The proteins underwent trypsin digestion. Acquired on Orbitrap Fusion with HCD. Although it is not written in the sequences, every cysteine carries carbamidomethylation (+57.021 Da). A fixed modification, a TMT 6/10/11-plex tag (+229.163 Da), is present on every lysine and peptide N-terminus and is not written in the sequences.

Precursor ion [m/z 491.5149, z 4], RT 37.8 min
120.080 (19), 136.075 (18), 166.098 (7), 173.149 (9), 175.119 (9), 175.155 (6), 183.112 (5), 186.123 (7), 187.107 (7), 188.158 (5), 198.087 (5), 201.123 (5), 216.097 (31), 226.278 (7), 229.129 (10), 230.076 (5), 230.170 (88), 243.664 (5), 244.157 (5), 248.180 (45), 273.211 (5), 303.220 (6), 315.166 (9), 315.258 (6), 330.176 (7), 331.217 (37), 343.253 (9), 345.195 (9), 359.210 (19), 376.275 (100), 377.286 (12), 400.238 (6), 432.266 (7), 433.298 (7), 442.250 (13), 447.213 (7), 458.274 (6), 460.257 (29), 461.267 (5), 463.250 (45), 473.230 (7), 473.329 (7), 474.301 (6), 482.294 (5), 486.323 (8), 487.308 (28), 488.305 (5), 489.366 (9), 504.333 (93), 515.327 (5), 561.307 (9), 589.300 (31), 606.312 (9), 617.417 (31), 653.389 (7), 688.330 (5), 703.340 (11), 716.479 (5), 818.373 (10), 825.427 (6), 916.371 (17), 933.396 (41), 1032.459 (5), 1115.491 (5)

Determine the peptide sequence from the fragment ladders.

Precursor: m/z 491.5149; charge: 4+; neutral mass: 1962.030 Da.

y series, C-terminal end first, starting from the mass of water plus a proton (19.018):
y1 376.275: +357.257 = K(+229.16)
y2 504.333: +128.058 = Q
y3 617.417: +113.084 = L/I
y4 716.479: +99.062 = V
Beyond the last y ion, up to the whole peptide (MH+): 1246.56 = an open gap

b series, reading in from the N-terminus, initial value a proton (1.007):
b1 359.210: +358.203 = E with the terminal +229.16
b2 460.257: +101.047 = T
b3 589.300: +129.043 = E
b4 703.340: +114.040 = N
b5 818.373: +115.033 = D
b6 933.396: +115.023 = D
b7 1032.459: +99.063 = V

The complement of y 716.479 lies 215.11 from b 1032.459: a gap that could be N + T, or Q + S

Result: ETENDDV<gap 215.11>VLQK, incomplete where a mass is shown. L is written for L/I.

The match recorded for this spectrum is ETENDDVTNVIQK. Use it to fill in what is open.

215.11: TN, 215.091 by calculation
The peptide's calculated mass is 1962.031 Da.

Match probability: 0.99
Explained peaks: [(376.28, "y1"), (504.33, "y2"), (617.42, "y3"), (716.48, "y4"), (359.21, "b1"), (460.26, "b2"), (589.30, "b3"), (703.34, "b4"), (818.37, "b5"), (933.40, "b6"), (1032.46, "b7"), (486.32, "y2-H2O"), (487.31, "y2-NH3"), (244.16, "y2-NH3²⁺"), (442.25, "b2-H2O"), (916.37, "b6-NH3"), (1115.49, "b8-H2O"), (331.22, "a1"), (432.27, "a2"), (561.31, "a3"), (183.11, "int. VT-H2O"), (198.09, "int. TN-H2O"), (201.12, "int. VT"), (216.10, "int. TN"), (230.08, "int. ND"), (315.17, "int. VTN"), (230.17, "cleaved tag")]